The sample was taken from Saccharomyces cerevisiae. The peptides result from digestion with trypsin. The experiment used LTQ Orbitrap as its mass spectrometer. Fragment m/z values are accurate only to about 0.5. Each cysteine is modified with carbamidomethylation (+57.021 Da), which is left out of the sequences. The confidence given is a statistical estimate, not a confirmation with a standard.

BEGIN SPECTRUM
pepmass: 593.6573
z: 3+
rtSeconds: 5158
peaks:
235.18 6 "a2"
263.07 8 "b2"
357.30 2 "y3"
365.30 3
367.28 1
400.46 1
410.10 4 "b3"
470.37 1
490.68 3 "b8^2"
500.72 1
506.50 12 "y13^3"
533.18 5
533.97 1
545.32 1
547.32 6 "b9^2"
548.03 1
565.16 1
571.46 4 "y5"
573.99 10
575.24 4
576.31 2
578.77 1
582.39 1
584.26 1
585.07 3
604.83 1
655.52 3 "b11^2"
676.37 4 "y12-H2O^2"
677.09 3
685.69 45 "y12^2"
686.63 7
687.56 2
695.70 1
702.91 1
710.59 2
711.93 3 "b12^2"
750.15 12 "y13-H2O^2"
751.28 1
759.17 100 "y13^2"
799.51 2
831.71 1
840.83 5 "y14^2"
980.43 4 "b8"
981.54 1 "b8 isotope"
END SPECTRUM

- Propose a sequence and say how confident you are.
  {"VYFPTDKEIDTIPIK": "99%"}

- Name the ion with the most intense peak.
  The m/z 759.17 peak is y13^2, meaning the last 13 residues (FPTDKEIDTIPIK), charge 2+.